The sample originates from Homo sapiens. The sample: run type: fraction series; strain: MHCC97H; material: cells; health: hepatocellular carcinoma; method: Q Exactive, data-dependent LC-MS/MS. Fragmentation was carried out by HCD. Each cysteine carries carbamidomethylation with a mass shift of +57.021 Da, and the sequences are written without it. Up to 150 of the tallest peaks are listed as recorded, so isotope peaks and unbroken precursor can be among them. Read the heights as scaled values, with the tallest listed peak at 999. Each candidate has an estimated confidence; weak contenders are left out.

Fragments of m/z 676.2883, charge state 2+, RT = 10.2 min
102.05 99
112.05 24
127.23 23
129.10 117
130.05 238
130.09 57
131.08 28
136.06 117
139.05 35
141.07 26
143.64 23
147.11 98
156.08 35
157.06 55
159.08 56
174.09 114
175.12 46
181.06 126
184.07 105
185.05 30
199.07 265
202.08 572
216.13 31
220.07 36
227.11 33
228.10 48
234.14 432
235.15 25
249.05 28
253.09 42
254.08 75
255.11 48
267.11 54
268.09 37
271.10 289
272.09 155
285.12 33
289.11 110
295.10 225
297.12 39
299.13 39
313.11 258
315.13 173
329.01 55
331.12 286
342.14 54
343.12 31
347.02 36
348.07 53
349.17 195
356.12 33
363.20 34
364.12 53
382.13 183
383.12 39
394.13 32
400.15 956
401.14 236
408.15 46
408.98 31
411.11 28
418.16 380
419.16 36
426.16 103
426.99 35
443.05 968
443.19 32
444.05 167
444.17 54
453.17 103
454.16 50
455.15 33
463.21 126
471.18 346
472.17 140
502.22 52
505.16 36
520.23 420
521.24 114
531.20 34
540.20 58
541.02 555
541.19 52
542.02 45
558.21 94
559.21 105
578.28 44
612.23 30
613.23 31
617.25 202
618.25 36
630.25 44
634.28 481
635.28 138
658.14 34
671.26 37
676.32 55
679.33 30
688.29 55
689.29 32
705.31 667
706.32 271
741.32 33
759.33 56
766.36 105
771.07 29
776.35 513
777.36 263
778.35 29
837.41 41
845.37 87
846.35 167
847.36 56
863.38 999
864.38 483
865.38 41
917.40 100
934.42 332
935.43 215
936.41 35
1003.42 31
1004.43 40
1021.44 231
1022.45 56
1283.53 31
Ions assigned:
147.11 → y(1)+ +K
234.14 → y(2)+ +S
349.17 → y(3)+ +D
463.21 → y(4)+ +N
520.23 → y(5)+ +G
634.28 → y(6)+ +N
705.31 → y(7)+ +A
776.35 → y(8)+ +A
863.38 → y(9)+ +S
934.42 → y(10)+ +A
1021.44 → y(11)+ +S
130.05 → b(1)+ +(ac)-S
331.12 → b(3)+ +SN
418.16 → b(4)+ +S
129.10 → y(1)-H2O+
130.09 → y(1)-NH3+
216.13 → y(2)-H2O+
502.22 → y(5)-H2O+
617.25 → y(6)-NH3+
688.29 → y(7)-NH3+
759.33 → y(8)-NH3+
845.37 → y(9)-H2O+
846.35 → y(9)-NH3+
917.40 → y(10)-NH3+
1004.43 → y(11)-NH3+
199.07 → b(2)-H2O+
313.11 → b(3)-H2O+
400.15 → b(4)-H2O+
471.18 → b(5)-H2O+
558.21 → b(6)-H2O+
102.05 → a(1)+
131.08 → int(SA-CO)
141.07 → int(SA-H2O)
159.08 → int(SA)
174.09 → int(SN-CO)
184.07 → int(SN-H2O)
202.08 → int(SN)
271.10 → int(SNS-H2O)
289.11 → int(SNS)
235.15 → y(2)+ iso1
419.16 → b(4)+ iso1
521.24 → y(5)+ iso1
618.25 → y(6)-NH3+ iso1
635.28 → y(6)+ iso1
689.29 → y(7)-NH3+ iso1
706.32 → y(7)+ iso1
777.36 → y(8)+ iso1
778.35 → y(8)+ iso2
847.36 → y(9)-NH3+ iso1
864.38 → y(9)+ iso1
865.38 → y(9)+ iso2
935.43 → y(10)+ iso1
1022.45 → y(11)+ iso1
Rank 1: (ac)-SSNSASAANGNDSK
Confidence: high, 99%
Elemental formula: C50H82N18O26
Error: -2.0 ppm
Share of listed intensity explained: 67%
Protein match: Polypyrimidine tract-binding protein 1 (PTBP1, P26599)
Order taken from the database: S2-N3